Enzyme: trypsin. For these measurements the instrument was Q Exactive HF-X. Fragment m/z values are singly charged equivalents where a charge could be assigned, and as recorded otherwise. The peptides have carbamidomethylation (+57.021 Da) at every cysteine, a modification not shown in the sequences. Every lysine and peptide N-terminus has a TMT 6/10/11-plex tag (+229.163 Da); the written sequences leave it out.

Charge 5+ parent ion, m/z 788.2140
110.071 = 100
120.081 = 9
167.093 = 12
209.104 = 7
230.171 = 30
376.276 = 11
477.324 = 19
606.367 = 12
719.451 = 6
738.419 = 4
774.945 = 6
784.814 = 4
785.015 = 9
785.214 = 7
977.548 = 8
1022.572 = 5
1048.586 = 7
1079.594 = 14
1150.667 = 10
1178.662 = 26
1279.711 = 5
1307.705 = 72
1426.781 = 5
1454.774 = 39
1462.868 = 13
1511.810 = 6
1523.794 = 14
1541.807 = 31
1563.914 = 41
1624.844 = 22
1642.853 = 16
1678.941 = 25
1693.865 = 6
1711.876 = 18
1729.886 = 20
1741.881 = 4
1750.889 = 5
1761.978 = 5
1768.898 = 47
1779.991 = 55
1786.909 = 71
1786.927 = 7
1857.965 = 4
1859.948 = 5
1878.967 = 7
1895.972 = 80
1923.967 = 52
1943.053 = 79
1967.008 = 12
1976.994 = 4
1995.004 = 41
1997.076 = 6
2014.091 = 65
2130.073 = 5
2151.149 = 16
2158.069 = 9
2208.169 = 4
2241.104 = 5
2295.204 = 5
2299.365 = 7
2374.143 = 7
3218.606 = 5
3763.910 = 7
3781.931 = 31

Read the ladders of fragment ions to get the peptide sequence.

Since the precursor at m/z 788.2140 has charge 5+, its neutral mass is 3936.034 Da.

y ladder (C-terminus first), start = water + proton (19.018):
y1 376.276: +357.258 = K(+229.16)
y2 477.324: +101.048 = T
y3 606.367: +129.043 = E
y4 719.451: +113.084 = L/I
y ion 977.548: +258.097 = tentatively E + E
y ion 1048.586: +71.038 = A
y ion 1462.868: +414.282 = tentatively G + K(+229.16), order unknown
y ion 1563.914: +101.046 = T
y ion 1678.941: +115.027 = D
y ion 1779.991: +101.050 = T
y ion 1943.053: +163.062 = Y
y ion 2014.091: +71.038 = A
y ion 2151.149: +137.058 = H
y ion 2208.169: +57.020 = G
y ion 2295.204: +87.035 = S
Gap from the last y ion to MH+: 1641.84 = a gap that this step does not resolve

b ions: N-terminus first, starting mass one proton (1.007):
b ion 1022.572: +1021.565 = a gap that this step does not resolve
b ion 1079.594: +57.022 = G
b ion 1178.662: +99.068 = V
b ion 1307.705: +129.043 = E
b ion 1454.774: +147.069 = F
b ion 1541.807: +87.033 = S
b ion 1642.853: +101.046 = T
b ion 1729.886: +87.033 = S
b ion 1786.909: +57.023 = G
b ion 1923.967: +137.058 = H
b ion 1995.004: +71.037 = A
b ion 2158.069: +163.065 = Y
b ion 2374.143: +216.074 = tentatively D + T, or E + S, order unknown
b ion 3218.606: +844.463 = a gap that this step does not resolve

Reading, N- to C-terminus: [1021.565]GVEFSTSGHAYTDT[414.282]A[258.097]LETK (unresolved stretches are given as masses). Read L as L or I.

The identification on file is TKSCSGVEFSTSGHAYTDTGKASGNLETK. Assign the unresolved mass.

[TMT6plex]-TK[TMT6plex]SC[Carbamidomethyl]S accounts for the 1021.565 gap (calc. 1021.563).
GK[TMT6plex] accounts for the 414.282 gap (calc. 414.279).
SGN accounts for the 258.097 gap (calc. 258.096).
The whole peptide comes to 3936.035 Da, against 3936.034 measured.

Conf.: 0.98
Fragment assignments:
- imm H, 110.071
- imm F, 120.081
- internal-HA, 209.104
- tag ion, 230.171
- y1, 376.276
- y2, 477.324
- y3, 606.367
- y4, 719.451
- precursor-NH3^5, 784.814
- precursor-NH3^5 M+1, 785.015
- precursor-NH3^5 M+2, 785.214
- y7, 977.548
- b5, 1022.572
- y8, 1048.586
- b6, 1079.594
- a7, 1150.667
- b7, 1178.662
- a8, 1279.711
- b8, 1307.705
- a9, 1426.781
- b9, 1454.774
- y10, 1462.868
- b10-H2O, 1523.794
- b10, 1541.807
- y11, 1563.914
- b11-H2O, 1624.844
- b11, 1642.853
- y12, 1678.941
- b12-H2O, 1711.876
- b12, 1729.886
- y13-H2O, 1761.978
- b13-H2O, 1768.898
- y13, 1779.991
- b13, 1786.909
- a14, 1895.972
- b14, 1923.967
- y14, 1943.053
- a15, 1967.008
- b15-H2O, 1976.994
- b15, 1995.004
- y15-NH3, 1997.076
- y15, 2014.091
- a16, 2130.073
- y16, 2151.149
- b16, 2158.069
- y17, 2208.169
- b17-H2O, 2241.104
- y18, 2295.204
- b18, 2374.143
- b25, 3218.606